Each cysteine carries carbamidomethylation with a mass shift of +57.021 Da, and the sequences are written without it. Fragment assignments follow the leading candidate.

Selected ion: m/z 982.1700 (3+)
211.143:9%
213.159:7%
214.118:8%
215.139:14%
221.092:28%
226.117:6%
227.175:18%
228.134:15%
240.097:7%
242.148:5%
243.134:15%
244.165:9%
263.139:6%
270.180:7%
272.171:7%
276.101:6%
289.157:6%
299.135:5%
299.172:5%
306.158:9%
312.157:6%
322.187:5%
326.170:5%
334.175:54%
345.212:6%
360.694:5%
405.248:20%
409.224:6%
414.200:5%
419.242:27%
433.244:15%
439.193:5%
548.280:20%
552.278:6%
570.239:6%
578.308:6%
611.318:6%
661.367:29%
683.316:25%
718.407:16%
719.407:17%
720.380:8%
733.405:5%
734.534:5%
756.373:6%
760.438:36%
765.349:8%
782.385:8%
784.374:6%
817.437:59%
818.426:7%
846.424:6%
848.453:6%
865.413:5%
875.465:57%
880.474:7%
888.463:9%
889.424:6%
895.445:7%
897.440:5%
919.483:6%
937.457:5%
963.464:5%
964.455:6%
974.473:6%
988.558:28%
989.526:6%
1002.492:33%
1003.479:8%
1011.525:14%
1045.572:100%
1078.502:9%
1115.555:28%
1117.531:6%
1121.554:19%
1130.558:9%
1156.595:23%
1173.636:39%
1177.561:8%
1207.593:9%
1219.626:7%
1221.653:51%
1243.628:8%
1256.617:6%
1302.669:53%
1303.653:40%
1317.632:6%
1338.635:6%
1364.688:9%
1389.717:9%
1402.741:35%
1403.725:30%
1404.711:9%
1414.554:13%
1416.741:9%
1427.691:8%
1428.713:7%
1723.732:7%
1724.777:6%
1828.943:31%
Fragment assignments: y9 at 1045.57; y7 at 875.47; b3 at 334.18; y11 at 1302.67; y10 at 1173.64; y6 at 760.44; y16 at 1828.94; y5 at 661.37; b10 at 1115.56; b2 at 221.09; y8 at 988.56; y3 at 419.24; y10-17 at 1156.60; a4 at 405.25; y4 at 548.28; internal-LE at 243.13; b4 at 433.24; internal-TL at 215.14; internal-LP at 211.14; y2 at 306.16; b13 at 1427.69; internal-LV at 213.16; internal-GLV at 270.18; y10-18(2+) at 578.31; internal-PSQT at 414.20; b8 at 865.41; y5-18(2+) at 322.19; internal-QGL at 299.17; internal-TEAH at 439.19
Peptide: YGLVMTEAHLPSQTLEQGLDVLEIMR as its M+1 isotope
Reliability: strong, 90%
Mods: none
Molecular formula: C129H211N33O41S2
Theoretical neutral mass: 2942.4882 Da
Bonds covered: 16 of 25
Protein's organism: Homo sapiens
Neutral mass: 2943.488 Da (M+1 peak)

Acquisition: The sample under study is from Homo sapiens. The sample: strain: OVISE; material: cultured cells; genotype: ARID1A mutant with tet-inducible wild-type ARID1A; treatment: doxycycline (ARID1A induction); dose: 1 µg/ml; time: 96 h; medium: RPMI 1640 with 10% fetal calf serum. Proteins were subjected to digestion with trypsin. How were the ions fragmented? By HCD.